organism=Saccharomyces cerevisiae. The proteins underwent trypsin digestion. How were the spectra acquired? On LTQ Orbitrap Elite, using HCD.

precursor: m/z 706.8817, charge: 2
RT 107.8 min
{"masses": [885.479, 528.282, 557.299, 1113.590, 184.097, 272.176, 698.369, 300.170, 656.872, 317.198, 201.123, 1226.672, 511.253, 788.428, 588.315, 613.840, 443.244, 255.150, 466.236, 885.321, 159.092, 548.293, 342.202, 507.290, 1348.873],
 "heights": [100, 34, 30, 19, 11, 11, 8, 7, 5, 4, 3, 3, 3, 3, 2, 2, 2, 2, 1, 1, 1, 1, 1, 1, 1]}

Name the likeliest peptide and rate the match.
WLK[Succinyl]PTVNEVAR
Assignment confidence: 0.90
Other possibilities: none in contention

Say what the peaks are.
y5	588.315
y7	788.428
y8	885.479
y8^2	443.244
y9	1113.590
y9^2	557.299
y10	1226.672
y10^2	613.840
b2	300.170
b3	528.282
y9-H2O^2	548.293
b3-NH3	511.253
a2	272.176
prec-NH3^2	698.369
TV internal	201.123
LK[Succinyl] internal	342.202
immonium W	159.092

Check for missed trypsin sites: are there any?
None.

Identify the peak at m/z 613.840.
The identity of the m/z 613.840 peak is y10^2: the last 10 residues (LKPTVNEVAR), charge 2+.